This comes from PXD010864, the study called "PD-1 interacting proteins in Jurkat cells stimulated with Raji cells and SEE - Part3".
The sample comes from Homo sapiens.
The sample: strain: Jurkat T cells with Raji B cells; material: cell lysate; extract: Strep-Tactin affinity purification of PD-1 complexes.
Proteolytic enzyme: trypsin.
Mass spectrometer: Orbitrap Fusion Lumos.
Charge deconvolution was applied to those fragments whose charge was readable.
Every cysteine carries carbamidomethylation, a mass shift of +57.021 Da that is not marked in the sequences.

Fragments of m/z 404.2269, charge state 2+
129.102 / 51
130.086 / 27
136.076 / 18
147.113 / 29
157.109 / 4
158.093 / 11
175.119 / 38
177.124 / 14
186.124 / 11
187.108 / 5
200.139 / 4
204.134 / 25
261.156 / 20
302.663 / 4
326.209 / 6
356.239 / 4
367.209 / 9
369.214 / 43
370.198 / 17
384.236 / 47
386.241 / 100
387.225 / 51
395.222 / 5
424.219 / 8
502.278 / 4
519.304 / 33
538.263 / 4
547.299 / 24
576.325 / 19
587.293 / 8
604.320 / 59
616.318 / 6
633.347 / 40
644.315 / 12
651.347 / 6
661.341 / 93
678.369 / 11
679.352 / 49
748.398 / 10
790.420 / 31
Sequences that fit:
- RLNYGGK	0.99
Elemental formula: C35H58N12O10 | Precursor mass error: -0.8 ppm | Bond coverage: 6 of 6 | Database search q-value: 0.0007 | From protein: Semenogelin-2 (SEMG2, Q02383) | Residues: 477-483 | Taxon: Homo sapiens | Observed mass: 806.439 Da
Labelled peaks:
ion	m/z
b6	661.341
b5	604.320
y1-H2O	129.102
b3	384.236
a6	633.347
a4	519.304
y1	147.113
y1-NH3	130.086
y2	204.134
b4	547.299
y3	261.156
a5	576.325
Imm-Y	136.076
b6-NH3	644.315
y2-H2O	186.124
b3-NH3	367.209
y4	424.219
b5-NH3	587.293
y6	651.347
y2-NH3	187.108
precursor-H2O²⁺	395.222
y5	538.263
b5²⁺	302.663
a3	356.239